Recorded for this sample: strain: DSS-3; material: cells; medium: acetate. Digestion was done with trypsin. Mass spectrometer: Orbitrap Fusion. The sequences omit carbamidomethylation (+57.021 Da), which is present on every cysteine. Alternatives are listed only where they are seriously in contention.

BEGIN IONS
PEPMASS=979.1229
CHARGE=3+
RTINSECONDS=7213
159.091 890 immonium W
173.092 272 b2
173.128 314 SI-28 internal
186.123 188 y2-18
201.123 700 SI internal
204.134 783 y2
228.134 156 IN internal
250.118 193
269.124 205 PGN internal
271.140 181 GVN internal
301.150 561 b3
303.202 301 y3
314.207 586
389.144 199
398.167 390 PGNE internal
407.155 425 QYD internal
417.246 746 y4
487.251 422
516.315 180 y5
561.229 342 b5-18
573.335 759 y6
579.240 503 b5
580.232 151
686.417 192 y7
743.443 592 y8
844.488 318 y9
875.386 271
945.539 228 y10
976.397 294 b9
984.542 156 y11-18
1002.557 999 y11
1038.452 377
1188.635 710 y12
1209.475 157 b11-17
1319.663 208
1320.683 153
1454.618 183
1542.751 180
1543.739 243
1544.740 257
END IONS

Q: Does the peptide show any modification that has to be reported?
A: None to report.

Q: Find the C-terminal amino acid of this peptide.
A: Lysine, K.

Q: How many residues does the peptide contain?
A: Length: 27 residues.

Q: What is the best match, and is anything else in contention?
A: TAQYDPGNEYSINYMWGTTGLGVNVGK
Reliability: secure

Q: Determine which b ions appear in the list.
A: b2, b3, b5 and b9.

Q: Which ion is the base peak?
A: m/z 1002.557 is y11: the last 11 residues (GTTGLGVNVGK), charge 1+.

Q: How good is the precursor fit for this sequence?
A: The calculated m/z is 979.1238, so the error is -0.9 ppm.